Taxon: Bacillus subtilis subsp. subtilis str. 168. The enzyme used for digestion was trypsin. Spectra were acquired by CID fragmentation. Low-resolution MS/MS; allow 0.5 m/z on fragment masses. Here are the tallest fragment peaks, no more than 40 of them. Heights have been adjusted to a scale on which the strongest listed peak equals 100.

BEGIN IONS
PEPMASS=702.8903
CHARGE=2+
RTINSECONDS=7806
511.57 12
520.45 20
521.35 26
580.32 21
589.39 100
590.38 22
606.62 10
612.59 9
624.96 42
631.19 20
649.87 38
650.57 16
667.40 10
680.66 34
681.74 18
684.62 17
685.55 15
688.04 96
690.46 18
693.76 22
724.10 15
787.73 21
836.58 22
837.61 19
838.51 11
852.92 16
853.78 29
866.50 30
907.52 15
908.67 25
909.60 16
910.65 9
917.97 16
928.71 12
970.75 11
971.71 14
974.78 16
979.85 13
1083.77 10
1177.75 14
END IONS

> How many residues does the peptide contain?
It contains 13 residues.

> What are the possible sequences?
(carb)-IAPTIYLGVDTAK (85%)

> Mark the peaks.
b5-H2O (521.35); y11²⁺ (589.39); y12²⁺ (624.96); prec-H2O²⁺ (693.76); y8 (866.50); b9 (971.71); y11 (1177.75)

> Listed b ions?
b9.

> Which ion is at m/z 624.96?
The identity of the m/z 624.96 peak is y12²⁺: the last 12 residues (APTIYLGVDTAK), charge 2+.